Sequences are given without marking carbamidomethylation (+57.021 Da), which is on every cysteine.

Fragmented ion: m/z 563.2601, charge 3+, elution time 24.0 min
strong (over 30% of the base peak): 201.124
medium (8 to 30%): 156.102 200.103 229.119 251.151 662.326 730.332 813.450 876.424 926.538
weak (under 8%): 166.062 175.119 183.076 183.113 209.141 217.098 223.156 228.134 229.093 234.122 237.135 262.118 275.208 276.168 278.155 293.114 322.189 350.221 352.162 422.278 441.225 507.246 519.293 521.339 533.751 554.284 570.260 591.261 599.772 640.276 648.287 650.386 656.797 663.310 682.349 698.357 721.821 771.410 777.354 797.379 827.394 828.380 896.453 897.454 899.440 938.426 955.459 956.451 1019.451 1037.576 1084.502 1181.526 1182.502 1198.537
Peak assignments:
mz,ion
201.124,a2
229.093,internal NN
229.119,b2
234.122,internal FN-CO
262.118,internal FN
278.155,y2
293.114,internal EY
533.751,y8-H2O²⁺
570.260,y4
591.261,y9-NH3²⁺
599.772,y9²⁺
648.287,y10-NH3²⁺
656.797,y10²⁺
698.357,y5
721.821,y11-NH3²⁺
730.332,y11²⁺
827.394,y6
938.426,y7-NH3
955.459,y7
1084.502,y8
1181.526,y9-NH3
1198.537,y9
Call: DIFNNEQEKEYMK (very high, 99%)
Mods: none | Theoretical neutral mass: 1686.7559 Da
Another precursor seems to contribute: LHVDPENFR [z=2] - y1 175.119, b2 251.151, y2 322.189, b3 350.221, y5 662.326, y6 777.354, y7 876.424

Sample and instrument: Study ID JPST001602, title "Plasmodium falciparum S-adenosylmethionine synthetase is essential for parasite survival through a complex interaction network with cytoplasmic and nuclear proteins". Recorded for this sample: organism: Plasmodium falciparum; strain: NF54; extract: streptavidin pull-down of biotinylated proteins; method: nanoLC-MS/MS Orbitrap Exploris 480 DDA positive mode. The digestion used trypsin. Fragmentation mode: HCD.